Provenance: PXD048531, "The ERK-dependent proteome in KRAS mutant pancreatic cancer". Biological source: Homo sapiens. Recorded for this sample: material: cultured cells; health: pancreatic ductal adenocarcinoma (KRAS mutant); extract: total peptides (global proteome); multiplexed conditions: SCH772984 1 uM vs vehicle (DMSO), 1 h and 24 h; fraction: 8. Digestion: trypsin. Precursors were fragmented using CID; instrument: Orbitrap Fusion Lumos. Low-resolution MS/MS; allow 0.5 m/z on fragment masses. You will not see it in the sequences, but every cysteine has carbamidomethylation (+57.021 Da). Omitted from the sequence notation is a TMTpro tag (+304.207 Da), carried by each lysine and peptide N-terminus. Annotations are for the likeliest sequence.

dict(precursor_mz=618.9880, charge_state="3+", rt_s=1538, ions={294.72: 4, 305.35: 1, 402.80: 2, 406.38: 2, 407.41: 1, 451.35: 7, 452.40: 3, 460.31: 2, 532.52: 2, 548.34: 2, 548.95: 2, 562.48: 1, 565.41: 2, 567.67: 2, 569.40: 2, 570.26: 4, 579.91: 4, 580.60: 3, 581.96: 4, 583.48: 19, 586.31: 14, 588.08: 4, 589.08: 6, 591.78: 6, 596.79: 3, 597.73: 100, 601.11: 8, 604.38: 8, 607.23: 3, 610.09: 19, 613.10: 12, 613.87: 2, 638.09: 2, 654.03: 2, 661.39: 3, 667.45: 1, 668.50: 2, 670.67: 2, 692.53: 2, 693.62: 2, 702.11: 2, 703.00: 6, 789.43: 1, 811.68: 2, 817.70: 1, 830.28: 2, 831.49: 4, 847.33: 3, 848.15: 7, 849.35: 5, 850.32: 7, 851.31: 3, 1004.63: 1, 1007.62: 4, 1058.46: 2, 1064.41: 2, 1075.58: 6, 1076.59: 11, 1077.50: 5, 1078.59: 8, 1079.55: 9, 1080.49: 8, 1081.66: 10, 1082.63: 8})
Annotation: 588.08 [y2], 597.73 [y7++], 613.10 [p-H2O+++]
Match: NIEQM[Oxidation]DTDHK, probability 99%
Precursor mass error: -0.9 ppm
Bonds covered: 2 of 9
Protein: Thyroid receptor-interacting protein 11 (TRIP11, Q15643)
Protein's organism: Homo sapiens
Stretches of unproven order: N1-E3, Q4-D8, H9-K10